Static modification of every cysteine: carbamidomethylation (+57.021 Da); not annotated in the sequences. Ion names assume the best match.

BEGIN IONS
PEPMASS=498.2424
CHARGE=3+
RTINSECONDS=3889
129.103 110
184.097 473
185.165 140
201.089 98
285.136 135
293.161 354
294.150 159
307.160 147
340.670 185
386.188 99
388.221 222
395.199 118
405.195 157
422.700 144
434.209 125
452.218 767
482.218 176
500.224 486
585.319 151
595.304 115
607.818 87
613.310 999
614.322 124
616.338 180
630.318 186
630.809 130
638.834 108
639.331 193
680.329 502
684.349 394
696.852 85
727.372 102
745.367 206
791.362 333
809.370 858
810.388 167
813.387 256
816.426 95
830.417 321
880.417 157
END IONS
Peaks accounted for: 294.150 y2 +M(+15.99)K, 395.199 y3 +T, 452.218 y4 +G, 680.329 y5 +K(+100.02), 340.670 y5(2+), 809.370 y6 +E, 405.195 y6(2+), 880.417 y7 +A, 285.136 b2 +FH, 386.188 b3 +T, 500.224 b4 +N, 613.310 b5 +L, 307.160 b5(2+), 684.349 b6 +A, 813.387 b7 +E, 129.103 y1-18, 388.221 y4-64, 434.209 y4-18, 616.338 y5-64, 791.362 y6-18, 482.218 b4-18, 595.304 b5-18, 585.319 a5, 201.089 internal AE
Suggested sequence: FHTNLAEK(+100.02)GTM(+15.99)K (firm)
Modified residues: succinylation on K8 and oxidation on M11 | Chemical formula: C64H101N17O22S | Precursor error: +1.7 ppm | Explained intensity: 70% | Backbone bonds with an ion: 9 of 11 | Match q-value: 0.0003 | Source protein: Acetyl-CoA hydrolase (ACH1, P32316) | Protein positions: 507-518 | Residues whose order the peaks leave open: F1-H2, M11-K12

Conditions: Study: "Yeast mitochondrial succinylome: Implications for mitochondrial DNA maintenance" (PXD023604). Sampled organism(s): Saccharomyces cerevisiae. Mitoplast proteins acetone-precipitated, reduced, alkylated, trypsin-digested, oxidised with H2O2, C18 SPE; 5% kept for protein background, 95% enriched with anti-succinyllysine antibody resin; LC-MS/MS on LTQ Orbitrap Elite. Experimental condition: material: mitochondria (mitoplasts); genotype: wild type; extract: anti-succinyllysine enrichment. Proteolysis was carried out with trypsin. The fragmentation method was HCD, and the measurements were made on LTQ Orbitrap Elite.